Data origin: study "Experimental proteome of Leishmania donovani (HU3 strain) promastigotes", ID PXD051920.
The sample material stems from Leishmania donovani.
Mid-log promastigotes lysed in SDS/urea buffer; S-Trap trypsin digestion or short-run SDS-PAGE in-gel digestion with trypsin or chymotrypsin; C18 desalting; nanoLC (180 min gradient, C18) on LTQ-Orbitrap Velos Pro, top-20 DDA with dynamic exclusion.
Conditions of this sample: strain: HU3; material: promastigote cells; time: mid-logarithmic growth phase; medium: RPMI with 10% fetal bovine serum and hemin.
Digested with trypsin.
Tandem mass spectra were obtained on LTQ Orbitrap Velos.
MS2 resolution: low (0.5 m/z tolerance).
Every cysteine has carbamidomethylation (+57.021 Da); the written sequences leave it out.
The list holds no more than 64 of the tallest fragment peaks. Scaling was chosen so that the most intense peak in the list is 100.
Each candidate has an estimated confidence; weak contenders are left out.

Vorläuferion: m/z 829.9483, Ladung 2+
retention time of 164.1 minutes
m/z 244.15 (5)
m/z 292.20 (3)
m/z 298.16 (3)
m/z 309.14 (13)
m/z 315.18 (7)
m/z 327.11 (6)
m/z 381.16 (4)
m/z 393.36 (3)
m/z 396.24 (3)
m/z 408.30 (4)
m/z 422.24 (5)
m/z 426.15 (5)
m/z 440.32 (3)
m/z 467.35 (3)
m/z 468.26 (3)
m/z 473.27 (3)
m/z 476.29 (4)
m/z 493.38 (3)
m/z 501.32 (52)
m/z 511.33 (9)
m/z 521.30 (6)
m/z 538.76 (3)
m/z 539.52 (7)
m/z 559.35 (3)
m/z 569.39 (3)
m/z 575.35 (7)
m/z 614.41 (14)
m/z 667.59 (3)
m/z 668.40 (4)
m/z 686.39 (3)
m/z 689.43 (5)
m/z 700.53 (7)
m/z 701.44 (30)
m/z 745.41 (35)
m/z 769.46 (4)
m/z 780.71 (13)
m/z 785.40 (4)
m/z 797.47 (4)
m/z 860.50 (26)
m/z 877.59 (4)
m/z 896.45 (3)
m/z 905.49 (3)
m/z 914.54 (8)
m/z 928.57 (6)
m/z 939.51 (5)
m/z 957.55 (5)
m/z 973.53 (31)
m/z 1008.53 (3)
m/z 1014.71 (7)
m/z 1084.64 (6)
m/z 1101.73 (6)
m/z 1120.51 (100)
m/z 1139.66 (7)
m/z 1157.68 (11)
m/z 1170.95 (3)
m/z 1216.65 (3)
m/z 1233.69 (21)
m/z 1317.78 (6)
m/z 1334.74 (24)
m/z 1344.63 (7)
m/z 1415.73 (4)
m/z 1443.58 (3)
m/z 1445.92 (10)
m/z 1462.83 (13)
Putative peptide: VPQTIFLDGLMEAPK, 0.99
Molecular formula: C76H123N17O22S | Calculated mass: 1657.8749 Da | Protein match: Hypothetical_protein_conserved (CGC20_14150, A0A3S7XA59) | Order not shown by the fragments: G9-L10, M11-E12, P14-K15
Annotation: y_2 244.15, y_3-NH3 298.16, y_3 315.18, b_4-H2O 408.30, a_5 511.33, b_5-H2O 521.30, y_5 575.35, b_6-H2O 668.40, b_6 686.39, y_7 745.41, y_14^2 780.71, y_8 860.50, b_8-H2O 896.45, b_8 914.54, y_9 973.53, b_10 1084.64, y_10 1120.51, y_11-NH3 1216.65, y_11 1233.69, y_12-NH3 1317.78, y_12 1334.74, b_12 1344.63, b_13 1415.73, y_13 1462.83